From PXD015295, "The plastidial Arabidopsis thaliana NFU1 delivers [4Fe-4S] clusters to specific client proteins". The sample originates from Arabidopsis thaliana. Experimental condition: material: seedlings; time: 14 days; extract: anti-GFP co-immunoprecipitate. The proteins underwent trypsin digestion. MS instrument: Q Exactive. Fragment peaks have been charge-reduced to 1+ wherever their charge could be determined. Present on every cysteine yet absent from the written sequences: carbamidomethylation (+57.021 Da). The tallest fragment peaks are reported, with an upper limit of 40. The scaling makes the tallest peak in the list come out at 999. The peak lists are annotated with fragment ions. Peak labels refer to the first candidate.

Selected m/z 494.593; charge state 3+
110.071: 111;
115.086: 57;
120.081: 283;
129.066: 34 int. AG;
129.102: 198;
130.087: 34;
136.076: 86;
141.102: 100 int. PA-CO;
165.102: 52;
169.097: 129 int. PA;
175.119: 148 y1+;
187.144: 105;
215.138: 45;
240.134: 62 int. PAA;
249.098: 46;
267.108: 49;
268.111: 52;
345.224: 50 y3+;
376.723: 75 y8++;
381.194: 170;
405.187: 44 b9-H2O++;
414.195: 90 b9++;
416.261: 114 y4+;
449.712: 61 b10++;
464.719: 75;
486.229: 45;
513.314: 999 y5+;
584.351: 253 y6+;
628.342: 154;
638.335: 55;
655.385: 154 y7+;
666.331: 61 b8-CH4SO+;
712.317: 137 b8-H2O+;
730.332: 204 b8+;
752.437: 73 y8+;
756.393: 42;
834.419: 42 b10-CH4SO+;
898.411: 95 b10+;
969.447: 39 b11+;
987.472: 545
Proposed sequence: AM[Oxidation]RPGGGSPAAPAGLR
Match confidence: highly likely
Elemental formula: C61H104N22O19S | Share of listed intensity explained: 57% | Precursor neutral mass: 1480.757 Da | Order not shown by the fragments: A1-S8, G14-L15